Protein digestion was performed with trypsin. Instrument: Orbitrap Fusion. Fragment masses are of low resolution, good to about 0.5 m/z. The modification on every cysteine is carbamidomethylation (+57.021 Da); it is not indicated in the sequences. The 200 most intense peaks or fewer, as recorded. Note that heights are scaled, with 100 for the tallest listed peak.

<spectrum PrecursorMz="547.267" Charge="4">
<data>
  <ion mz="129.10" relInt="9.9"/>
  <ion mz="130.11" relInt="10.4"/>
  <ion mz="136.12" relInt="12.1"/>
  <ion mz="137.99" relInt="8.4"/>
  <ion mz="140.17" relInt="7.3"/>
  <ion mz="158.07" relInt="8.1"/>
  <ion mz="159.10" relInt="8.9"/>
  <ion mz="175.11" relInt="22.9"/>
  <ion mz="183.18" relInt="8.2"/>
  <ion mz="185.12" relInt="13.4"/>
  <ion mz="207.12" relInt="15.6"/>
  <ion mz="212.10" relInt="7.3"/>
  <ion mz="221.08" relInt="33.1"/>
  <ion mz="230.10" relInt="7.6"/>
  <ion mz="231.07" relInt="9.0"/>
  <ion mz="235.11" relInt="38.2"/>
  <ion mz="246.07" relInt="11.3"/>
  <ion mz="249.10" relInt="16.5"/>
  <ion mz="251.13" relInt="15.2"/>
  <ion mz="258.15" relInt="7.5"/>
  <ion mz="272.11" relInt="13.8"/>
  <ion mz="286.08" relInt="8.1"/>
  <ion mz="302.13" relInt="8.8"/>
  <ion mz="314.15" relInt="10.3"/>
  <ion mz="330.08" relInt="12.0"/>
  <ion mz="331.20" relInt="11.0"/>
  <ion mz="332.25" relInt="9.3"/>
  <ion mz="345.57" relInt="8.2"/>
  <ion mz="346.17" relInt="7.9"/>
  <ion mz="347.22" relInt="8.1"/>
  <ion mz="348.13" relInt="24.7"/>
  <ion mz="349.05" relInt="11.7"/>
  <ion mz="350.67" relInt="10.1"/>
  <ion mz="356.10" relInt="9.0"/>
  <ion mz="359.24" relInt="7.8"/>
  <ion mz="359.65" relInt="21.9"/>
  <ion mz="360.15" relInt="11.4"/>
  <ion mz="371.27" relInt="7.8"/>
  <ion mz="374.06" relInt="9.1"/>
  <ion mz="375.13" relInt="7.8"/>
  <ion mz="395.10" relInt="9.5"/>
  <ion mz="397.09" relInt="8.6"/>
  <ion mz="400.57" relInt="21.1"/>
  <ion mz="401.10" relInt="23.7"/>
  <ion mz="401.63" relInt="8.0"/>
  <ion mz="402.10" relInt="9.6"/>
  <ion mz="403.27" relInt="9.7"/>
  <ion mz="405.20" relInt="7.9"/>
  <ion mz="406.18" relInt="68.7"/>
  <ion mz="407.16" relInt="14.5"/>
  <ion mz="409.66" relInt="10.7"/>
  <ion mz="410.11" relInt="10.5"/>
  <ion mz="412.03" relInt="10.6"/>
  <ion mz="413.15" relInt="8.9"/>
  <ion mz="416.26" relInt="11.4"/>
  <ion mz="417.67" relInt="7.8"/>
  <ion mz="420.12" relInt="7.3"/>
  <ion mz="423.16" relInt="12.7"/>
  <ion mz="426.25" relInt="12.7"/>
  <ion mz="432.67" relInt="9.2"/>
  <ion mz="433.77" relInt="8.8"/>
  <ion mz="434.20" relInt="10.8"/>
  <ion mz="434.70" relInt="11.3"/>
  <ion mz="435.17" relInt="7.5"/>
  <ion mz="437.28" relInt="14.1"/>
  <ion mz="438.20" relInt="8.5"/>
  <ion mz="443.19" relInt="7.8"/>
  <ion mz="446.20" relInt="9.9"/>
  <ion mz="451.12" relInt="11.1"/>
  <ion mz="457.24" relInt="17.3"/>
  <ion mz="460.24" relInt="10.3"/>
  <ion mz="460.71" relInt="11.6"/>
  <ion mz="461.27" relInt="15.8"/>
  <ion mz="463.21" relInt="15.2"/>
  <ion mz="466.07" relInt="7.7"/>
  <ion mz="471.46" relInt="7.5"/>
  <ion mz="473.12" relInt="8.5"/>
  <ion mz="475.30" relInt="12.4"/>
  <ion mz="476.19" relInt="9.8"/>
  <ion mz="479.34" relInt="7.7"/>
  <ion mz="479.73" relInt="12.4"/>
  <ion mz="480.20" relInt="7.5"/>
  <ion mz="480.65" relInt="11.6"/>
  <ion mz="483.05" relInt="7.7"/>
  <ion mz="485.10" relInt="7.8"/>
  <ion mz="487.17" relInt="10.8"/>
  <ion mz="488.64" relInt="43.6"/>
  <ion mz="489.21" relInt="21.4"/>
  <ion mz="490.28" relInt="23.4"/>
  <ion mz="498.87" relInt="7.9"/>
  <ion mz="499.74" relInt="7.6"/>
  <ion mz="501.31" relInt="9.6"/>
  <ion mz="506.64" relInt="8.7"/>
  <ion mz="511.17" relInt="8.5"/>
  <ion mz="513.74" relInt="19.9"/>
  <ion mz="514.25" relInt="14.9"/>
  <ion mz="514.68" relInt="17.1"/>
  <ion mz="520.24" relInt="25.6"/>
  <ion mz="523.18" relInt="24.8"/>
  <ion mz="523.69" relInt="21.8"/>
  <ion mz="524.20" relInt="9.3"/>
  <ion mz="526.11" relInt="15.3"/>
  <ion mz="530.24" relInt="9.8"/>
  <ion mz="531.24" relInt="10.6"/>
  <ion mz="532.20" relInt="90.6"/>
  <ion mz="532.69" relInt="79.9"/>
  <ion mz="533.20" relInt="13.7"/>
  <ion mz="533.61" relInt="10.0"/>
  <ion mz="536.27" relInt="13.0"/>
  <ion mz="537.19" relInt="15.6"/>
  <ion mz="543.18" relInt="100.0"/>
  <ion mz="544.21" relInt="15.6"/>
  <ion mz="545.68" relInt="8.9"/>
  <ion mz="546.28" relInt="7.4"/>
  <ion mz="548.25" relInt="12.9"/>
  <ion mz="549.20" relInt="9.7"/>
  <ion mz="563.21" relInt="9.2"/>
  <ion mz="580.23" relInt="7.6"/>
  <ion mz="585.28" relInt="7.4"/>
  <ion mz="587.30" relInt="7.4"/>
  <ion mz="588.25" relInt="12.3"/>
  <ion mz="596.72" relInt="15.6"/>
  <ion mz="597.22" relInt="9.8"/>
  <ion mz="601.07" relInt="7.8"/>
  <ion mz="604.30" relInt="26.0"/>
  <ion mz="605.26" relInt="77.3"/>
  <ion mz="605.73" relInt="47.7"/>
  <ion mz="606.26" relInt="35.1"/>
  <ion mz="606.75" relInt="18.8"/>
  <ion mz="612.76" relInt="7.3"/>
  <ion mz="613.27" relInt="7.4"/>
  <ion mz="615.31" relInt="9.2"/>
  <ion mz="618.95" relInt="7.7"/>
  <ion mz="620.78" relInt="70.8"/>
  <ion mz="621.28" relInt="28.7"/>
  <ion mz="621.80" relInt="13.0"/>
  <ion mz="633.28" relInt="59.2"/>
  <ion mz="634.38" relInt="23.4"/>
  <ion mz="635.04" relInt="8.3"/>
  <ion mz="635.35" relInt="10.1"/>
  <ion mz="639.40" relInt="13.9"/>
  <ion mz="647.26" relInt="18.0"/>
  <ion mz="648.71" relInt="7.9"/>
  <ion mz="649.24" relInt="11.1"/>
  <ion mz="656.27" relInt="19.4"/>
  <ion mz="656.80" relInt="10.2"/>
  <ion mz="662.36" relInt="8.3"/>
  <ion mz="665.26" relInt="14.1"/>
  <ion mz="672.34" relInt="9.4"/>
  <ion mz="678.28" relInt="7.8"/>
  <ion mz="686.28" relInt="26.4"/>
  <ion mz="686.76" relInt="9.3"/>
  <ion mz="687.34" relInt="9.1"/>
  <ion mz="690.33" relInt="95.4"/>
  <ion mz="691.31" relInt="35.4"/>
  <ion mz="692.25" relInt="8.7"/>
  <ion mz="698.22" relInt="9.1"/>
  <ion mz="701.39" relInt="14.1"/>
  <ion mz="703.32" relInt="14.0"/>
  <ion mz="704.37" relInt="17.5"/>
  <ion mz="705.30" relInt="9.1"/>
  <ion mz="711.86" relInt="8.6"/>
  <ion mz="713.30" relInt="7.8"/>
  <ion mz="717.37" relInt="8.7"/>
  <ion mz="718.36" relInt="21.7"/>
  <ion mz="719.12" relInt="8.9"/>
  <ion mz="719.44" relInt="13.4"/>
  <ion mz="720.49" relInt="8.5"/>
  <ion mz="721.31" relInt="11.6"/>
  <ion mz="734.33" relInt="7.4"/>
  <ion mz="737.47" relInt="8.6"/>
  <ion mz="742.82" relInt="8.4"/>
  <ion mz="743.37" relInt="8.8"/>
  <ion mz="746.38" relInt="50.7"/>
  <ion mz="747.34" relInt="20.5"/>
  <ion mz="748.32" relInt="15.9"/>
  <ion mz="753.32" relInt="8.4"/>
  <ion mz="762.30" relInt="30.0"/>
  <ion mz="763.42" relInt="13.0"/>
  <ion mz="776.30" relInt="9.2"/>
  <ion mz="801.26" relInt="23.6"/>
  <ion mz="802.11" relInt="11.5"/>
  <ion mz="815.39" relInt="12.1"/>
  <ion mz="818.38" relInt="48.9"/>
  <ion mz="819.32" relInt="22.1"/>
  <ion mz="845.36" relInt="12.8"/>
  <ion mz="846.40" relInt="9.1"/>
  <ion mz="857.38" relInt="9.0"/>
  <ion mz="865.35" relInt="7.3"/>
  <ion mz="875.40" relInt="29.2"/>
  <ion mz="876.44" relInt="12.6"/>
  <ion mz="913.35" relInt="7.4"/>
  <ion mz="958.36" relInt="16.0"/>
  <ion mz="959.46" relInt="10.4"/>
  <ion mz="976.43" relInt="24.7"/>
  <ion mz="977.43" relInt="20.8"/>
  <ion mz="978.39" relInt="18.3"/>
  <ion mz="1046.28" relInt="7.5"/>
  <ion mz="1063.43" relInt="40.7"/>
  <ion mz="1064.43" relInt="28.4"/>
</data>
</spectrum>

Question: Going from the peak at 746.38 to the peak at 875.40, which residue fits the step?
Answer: Subtraction gives 129.02, which matches the residue mass of glutamate (E) (129.04).

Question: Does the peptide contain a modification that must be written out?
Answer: No modification to report.

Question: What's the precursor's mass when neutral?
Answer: In daltons, 2185.039, from (m/z − 1.00728) × 4.

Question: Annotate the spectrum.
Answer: y4 543.18 | y5 690.33 | y9²⁺ 532.20 | y3 406.18 | b6 633.28 | b7 746.38 | y6 818.38 | y10²⁺ or b11²⁺ 605.73 | b9²⁺ or y8²⁺ 488.64 | y9 1063.43 | y5 M+1 691.31 | b8 875.40 | y9 M+1 1064.43 | y8 or b9 976.43 | b3 348.13 | y1 175.11 | y6 M+1 819.32 | b7 M+1 747.34 | y11²⁺ 656.27 | b4 461.27 | y4 M+1 544.21 | y3 M+1 407.16 | b8 M+1 876.44 | y2 246.07 | b6-H2O 615.31 | b8-H2O 857.38 | b4-H2O 443.19

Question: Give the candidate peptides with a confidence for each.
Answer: {"IPHLDGLETFSGTQFHCAR": 0.99}

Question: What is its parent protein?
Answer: Putative flavin-binding monooxygenase (Tery_3824, Q10Y06), residues 151 to 169.

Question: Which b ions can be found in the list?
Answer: b3, b4, b6, b7 and b8.

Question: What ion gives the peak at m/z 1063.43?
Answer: m/z 1063.43 represents y9, namely the last 9 residues (SGTQFHCAR), charge 1+.

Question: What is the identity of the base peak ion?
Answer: The peak at m/z 543.18 belongs to y4, i.e. the last 4 residues (HCAR), charge 1+.